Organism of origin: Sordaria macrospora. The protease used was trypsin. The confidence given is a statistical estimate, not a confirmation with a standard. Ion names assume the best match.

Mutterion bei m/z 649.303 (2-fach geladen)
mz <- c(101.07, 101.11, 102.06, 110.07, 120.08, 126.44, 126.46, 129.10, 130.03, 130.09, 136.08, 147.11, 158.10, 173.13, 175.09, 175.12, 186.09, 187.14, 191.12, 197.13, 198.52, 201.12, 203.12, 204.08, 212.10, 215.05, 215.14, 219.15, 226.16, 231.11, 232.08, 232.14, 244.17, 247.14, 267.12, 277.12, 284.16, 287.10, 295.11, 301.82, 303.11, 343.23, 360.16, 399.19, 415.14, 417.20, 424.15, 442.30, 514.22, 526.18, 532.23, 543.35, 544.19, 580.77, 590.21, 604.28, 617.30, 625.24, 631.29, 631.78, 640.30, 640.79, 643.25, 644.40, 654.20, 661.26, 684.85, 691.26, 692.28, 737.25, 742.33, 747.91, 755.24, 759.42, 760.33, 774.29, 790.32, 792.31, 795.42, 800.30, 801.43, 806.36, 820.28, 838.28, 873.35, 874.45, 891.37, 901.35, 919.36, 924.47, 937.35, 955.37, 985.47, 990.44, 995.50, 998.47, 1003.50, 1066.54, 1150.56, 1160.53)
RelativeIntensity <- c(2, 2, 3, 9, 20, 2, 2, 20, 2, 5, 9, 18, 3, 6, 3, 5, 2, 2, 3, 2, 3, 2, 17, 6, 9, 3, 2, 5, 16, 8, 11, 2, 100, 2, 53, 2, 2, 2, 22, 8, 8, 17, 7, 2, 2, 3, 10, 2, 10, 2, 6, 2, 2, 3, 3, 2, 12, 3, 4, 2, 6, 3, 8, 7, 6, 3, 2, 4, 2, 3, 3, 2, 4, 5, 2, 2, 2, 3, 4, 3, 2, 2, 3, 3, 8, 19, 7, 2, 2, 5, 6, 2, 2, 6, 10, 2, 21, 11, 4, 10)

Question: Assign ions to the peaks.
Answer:
mz,ion
147.11,y1
244.17,y2
343.23,y3
442.30,y4
543.35,y5
644.40,y6
759.42,y7
874.45,y8
1003.50,y9
1150.56,y10
295.11,b2
424.15,b3
654.20,b5
755.24,b6
955.37,b8
129.10,y1-H2O
130.09,y1-NH3
226.16,y2-H2O
985.47,y9-H2O
231.11,b2-CH4SO
360.16,b3-CH4SO
590.21,b5-CH4SO
691.26,b6-CH4SO
737.25,b6-H2O
792.31,b7-CH4SO
838.28,b7-H2O
891.37,b8-CH4SO
937.35,b8-H2O
990.44,b9-CH4SO
267.12,a2
617.30,parent-CH4SO++
640.30,parent-H2O++
640.79,parent-NH3++
173.13,internal-TV-CO
197.13,internal-VP
201.12,internal-TV
277.12,internal-FE
417.20,internal-DTTV
101.11,imm K
102.06,imm E
120.08,imm F

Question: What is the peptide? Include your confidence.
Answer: M(ox)FEDDTTVVPK [99%]